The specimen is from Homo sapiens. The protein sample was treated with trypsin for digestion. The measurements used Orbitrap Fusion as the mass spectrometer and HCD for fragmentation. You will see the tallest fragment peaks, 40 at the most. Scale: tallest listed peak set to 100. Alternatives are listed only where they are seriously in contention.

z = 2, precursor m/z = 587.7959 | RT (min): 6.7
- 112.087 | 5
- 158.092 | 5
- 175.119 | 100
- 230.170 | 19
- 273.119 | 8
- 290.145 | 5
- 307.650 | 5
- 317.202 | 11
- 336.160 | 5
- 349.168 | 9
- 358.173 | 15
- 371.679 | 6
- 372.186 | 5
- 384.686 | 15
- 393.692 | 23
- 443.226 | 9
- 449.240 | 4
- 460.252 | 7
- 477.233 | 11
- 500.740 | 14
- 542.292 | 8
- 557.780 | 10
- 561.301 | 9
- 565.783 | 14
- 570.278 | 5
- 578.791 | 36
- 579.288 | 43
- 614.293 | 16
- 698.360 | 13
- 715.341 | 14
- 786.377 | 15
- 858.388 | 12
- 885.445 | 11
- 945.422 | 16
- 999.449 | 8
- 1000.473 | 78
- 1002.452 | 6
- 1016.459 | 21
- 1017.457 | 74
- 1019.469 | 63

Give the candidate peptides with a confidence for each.
- [TMT6plex]-SC[Carbamidomethyl]HTAVDR, probability 99%

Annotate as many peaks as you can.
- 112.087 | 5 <immonium R-NH3>
- 158.092 | 5 <y1-NH3>
- 175.119 | 100 <y1>
- 230.170 | 19 <cleaved tag>
- 273.119 | 8 <y2-NH3>
- 290.145 | 5 <y2>
- 307.650 | 5 <?>
- 317.202 | 11 <b1>
- 336.160 | 5 <?>
- 349.168 | 9 <b4-H2O²⁺>
- 358.173 | 15 <b4²⁺>
- 371.679 | 6 <?>
- 372.186 | 5 <y3-NH3>
- 384.686 | 15 <b5-H2O²⁺>
- 393.692 | 23 <b5²⁺>
- 443.226 | 9 <b6²⁺>
- 449.240 | 4 <a2>
- 460.252 | 7 <y4>
- 477.233 | 11 <b2>
- 500.740 | 14 <b7²⁺>
- 542.292 | 8 <?>
- 557.780 | 10 <?>
- 561.301 | 9 <y5>
- 565.783 | 14 <?>
- 570.278 | 5 <?>
- 578.791 | 36 <parent-H2O²⁺>
- 579.288 | 43 <parent-NH3²⁺>
- 614.293 | 16 <b3>
- 698.360 | 13 <y6>
- 715.341 | 14 <b4>
- 786.377 | 15 <b5>
- 858.388 | 12 <y7>
- 885.445 | 11 <b6>
- 945.422 | 16 <?>
- 999.449 | 8 <?>
- 1000.473 | 78 <b7>
- 1002.452 | 6 <?>
- 1016.459 | 21 <?>
- 1017.457 | 74 <?>
- 1019.469 | 63 <?>

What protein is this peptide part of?
Lactotransferrin (LTF, P02788), residues 477 to 484 (other genes whose proteins hold it: 1).

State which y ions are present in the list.
y1, y2, y4, y5, y6 and y7.

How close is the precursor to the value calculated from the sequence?
Calculated m/z: 587.7954; error: +0.8 ppm.

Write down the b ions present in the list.
b1, b2, b3, b4, b5, b6 and b7.